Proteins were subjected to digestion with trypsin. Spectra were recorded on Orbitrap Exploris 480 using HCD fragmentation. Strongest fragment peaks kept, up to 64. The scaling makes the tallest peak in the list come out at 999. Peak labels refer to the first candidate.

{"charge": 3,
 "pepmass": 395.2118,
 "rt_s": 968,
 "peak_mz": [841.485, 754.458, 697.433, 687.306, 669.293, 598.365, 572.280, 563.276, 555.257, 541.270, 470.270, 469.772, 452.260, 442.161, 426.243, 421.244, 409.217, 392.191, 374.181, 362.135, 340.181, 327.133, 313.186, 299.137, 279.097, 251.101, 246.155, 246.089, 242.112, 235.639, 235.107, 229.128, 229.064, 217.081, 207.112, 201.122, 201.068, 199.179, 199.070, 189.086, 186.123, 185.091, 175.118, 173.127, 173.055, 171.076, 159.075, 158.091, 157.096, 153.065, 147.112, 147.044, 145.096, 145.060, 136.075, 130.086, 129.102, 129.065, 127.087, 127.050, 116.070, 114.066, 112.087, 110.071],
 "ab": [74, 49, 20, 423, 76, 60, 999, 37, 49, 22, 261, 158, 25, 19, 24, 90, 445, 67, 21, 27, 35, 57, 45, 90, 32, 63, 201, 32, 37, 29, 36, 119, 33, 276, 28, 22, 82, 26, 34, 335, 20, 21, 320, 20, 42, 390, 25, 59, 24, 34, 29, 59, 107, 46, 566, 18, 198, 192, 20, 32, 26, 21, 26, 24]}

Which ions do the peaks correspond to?
y1 at 175.118, y4 at 470.270, y4++ at 235.639, y5 at 598.365, y6 at 697.433, y7 at 754.458, y8 at 841.485, y8++ at 421.244, y9++ at 469.772, b2 at 246.089, y1-NH3 at 158.091, y4-H2O at 452.260, b2-NH3 at 229.064, immonium R-NH3 at 112.087

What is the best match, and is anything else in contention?
MNPSGVKPTPR
Confidence: 99%